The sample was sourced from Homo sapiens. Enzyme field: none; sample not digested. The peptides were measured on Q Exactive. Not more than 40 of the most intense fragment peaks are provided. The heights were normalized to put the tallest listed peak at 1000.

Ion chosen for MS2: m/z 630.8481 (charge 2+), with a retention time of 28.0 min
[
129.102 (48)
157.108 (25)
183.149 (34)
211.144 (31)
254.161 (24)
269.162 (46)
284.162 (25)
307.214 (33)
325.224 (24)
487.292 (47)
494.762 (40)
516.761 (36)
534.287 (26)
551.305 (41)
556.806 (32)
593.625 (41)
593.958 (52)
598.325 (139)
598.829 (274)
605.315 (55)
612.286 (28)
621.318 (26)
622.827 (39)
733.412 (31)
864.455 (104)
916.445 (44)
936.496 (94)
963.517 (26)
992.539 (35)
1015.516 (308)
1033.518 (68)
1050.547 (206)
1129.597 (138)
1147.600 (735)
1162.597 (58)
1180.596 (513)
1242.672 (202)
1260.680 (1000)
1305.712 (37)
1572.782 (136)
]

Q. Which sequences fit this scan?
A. IPSVMKAHGAHL
How sure: 99%

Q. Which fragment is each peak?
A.
y2 +HL	269.162
y5 +HGA	534.287
y6 +A	605.315
y7 +K	733.412
y8 +M	864.455
y9 +V	963.517
y10 +S	1050.547
y11 +P	1147.600
b2 +IP	211.144
b10	992.539
b11 +H	1129.597
y10-NH3	1033.518
a2	183.149
internal PSV	284.162

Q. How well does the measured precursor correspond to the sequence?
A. Theoretical m/z = 630.8477, thus error = +0.6 ppm.

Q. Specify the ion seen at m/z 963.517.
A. m/z 963.517 is y9: the last 9 residues (VMKAHGAHL), charge 1+.

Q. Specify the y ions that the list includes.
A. y2, y5, y6, y7, y8, y9, y10 and y11.

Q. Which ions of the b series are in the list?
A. b2, b10 and b11.